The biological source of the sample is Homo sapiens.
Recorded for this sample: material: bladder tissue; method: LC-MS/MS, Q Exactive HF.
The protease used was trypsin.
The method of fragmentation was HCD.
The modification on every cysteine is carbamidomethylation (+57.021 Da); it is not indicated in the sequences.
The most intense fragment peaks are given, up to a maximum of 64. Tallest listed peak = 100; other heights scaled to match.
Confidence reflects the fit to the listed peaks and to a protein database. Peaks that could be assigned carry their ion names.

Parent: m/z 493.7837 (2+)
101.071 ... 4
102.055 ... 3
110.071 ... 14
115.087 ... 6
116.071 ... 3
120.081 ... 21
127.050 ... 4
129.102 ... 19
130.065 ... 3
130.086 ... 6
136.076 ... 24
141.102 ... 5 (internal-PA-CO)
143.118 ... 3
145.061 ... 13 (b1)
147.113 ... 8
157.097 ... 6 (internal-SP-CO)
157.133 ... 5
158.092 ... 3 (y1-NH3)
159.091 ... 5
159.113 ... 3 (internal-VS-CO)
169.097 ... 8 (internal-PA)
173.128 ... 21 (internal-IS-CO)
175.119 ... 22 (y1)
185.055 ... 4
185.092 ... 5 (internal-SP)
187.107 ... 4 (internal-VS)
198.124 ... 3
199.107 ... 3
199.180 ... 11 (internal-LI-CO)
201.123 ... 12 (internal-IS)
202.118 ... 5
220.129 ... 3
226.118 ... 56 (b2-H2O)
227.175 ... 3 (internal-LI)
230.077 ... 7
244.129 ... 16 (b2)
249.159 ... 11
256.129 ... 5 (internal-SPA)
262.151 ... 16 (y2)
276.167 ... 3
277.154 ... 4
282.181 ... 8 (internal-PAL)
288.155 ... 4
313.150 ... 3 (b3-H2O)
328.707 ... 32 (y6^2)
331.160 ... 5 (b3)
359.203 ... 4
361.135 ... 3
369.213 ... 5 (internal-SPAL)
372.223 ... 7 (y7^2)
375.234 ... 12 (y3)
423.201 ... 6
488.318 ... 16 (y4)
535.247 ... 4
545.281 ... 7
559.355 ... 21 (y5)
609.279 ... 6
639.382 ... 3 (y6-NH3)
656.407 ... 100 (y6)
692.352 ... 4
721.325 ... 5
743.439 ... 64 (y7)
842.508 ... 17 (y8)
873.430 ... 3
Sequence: (+43.01)-TVSPALISR
Probability: 99%
Runners-up: n/a
Mods: carbamylation on the N-terminus | Chemical formula: C42H75N13O14 | Calculated mass: 985.5556 Da | Explained intensity: 70% | Bonds covered: 8 of 8 | Protein: Cullin-associated NEDD8-dissociated protein 1 (CAND1, Q86VP6) | Taxon: Homo sapiens | Precursor neutral mass: 985.553 Da | Order not fixed by the main ion series: none